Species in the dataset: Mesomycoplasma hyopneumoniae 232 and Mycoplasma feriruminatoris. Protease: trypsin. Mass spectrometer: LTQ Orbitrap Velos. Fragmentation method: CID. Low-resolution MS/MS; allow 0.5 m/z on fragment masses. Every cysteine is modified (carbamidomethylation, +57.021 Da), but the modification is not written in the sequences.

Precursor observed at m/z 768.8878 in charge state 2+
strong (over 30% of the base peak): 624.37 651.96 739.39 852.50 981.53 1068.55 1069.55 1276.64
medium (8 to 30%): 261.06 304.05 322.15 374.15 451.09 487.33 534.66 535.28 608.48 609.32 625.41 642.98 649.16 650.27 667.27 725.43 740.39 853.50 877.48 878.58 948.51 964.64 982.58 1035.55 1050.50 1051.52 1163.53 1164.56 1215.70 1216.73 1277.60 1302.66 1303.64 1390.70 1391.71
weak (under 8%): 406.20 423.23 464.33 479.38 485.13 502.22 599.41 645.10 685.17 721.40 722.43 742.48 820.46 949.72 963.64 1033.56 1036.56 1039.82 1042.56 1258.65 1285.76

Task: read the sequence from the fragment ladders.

The precursor ion at m/z 768.8878 carries charge 2+, so its neutral mass is 1535.761 Da.

The y-ion series, read from the C-terminus, with a start of 19.018 (water plus a proton):
y2 261.06: +242.04 = maybe E + L/I, or K/Q + N; order not shown
y3 374.15: +113.09 = L/I
y4 487.33: +113.18 = L/I
y5 624.37: +137.04 = H
y6 739.39: +115.02 = D
y7 852.50: +113.11 = L/I
y8 981.53: +129.03 = E
y9 1068.55: +87.02 = S
y10 1215.70: +147.15 = F
y11 1302.66: +86.96 = S
From the last y ion to the intact peptide (MH+): 234.11 = maybe A + Y, or F + S, or H + P, or M(+15.99) + S; order not shown

The b ions, taken from the N-terminus, build up from a proton (1.007):
b ion 322.15: +321.14 = an open gap
b ion 685.17: +363.02 = an open gap
b ion 1050.50: +365.33 = an open gap
b ion 1163.53: +113.03 = L/I
b ion 1276.64: +113.11 = L/I
b ion 1390.70: +114.06 = N
Remaining mass between the last b ion and MH+ - H2O: 128.06 = K/Q

Putting the steps together: [234.11 Da]SFSELDHLLN(K/Q). This is not a full sequence. Mass does not tell L from I, so L stands for either.

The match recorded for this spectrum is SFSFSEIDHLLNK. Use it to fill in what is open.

234.11: SF, 234.100 by calculation
Total: 1535.762 Da calculated, 1535.761 Da from the precursor.

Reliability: 0.99
Fragment ions:
- y2 +NK, 261.06
- y3 +L, 374.15
- y4 +L, 487.33
- y5 +H, 624.37
- y6 +D, 739.39
- y7 +I, 852.50
- y8 +E, 981.53
- y9 +S, 1068.55
- y9 2+, 535.28
- y10 +F, 1215.70
- y10 2+, 608.48
- y11 +S, 1302.66
- y11 2+, 651.96
- y12 2+ +F, 725.43
- b3 +SFS, 322.15
- b6 +FSE, 685.17
- b9 +IDH, 1050.50
- b10 +L, 1163.53
- b11 +L, 1276.64
- b12 +N, 1390.70
- y6-H2O, 721.40
- y8-H2O, 963.64
- y10-H2O 2+, 599.41
- y11-NH3, 1285.76
- y11-H2O 2+, 642.98
- b3-H2O, 304.05
- b6-H2O, 667.27
- b11-H2O, 1258.65
- y5 isotope, 625.41
- y6 isotope, 740.39
- y7 isotope, 853.50
- y8 isotope, 982.58
- y9 isotope, 1069.55
- b10 isotope, 1164.56
- y10 isotope, 1216.73
- b11 isotope, 1277.60
- y11 isotope, 1303.64
- b12 isotope, 1391.71